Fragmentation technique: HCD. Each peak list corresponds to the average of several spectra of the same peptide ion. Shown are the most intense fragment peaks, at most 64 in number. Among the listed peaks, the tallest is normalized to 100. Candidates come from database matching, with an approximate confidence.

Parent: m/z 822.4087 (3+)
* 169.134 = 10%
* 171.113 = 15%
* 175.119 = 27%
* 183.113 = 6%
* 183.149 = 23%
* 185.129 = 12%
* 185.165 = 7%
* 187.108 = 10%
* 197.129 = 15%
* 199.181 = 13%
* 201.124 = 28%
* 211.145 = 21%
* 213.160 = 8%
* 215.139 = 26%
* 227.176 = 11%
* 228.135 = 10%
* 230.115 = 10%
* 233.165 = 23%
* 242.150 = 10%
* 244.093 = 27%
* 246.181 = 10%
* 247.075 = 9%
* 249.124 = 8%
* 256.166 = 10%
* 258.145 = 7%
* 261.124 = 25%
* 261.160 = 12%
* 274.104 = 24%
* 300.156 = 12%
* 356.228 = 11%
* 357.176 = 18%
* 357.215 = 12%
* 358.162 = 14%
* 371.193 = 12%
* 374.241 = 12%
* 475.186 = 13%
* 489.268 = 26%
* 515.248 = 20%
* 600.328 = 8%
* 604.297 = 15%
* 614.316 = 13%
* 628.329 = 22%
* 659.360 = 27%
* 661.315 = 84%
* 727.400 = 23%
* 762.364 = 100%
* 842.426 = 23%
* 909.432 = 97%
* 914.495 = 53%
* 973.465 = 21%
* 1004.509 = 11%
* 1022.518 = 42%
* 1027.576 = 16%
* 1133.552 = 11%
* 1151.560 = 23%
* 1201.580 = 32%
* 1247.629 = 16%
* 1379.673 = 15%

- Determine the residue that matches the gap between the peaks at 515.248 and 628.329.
  gap=113.081; residue=leucine or isoleucine (L/I); residue mass=113.084

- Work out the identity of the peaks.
  y2 +VK	246.181
y3 +Q	374.241
y4 +D	489.268
y5 +D	604.297
y6 +G	661.315
y7 +T	762.364
y8 +F	909.432
y9 +L	1022.518
y10 +E	1151.560
y12 +DL	1379.673
y18++	1004.509
b3 +AAI	256.166
b4 +D	371.193
b6 +SG	515.248
b7 +L	628.329
b8 +V	727.400
b9 +D	842.426
b10 +M	973.465
b12 +ID	1201.580
y3-H2O	356.228
y3-NH3	357.215
y10-H2O	1133.552
y11-NH3	1247.629
a7	600.328
int GL	171.113
int AI	185.129
int LV-CO	185.165
int LV	213.160
int QV	228.135
int LF-CO	233.165
int DQ	244.093
int DM	247.075
int FT	249.124
int SGL	258.145
int LF	261.160
int TGD	274.104
int AID	300.156
int DLE	358.162
int DMID	475.186

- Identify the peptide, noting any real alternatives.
  * AAIDSGLVDMIDLELFTGDDQVK - very high

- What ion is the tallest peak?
  m/z 762.364 corresponds to y7, i.e. the last 7 residues (TGDDQVK), charge 1+.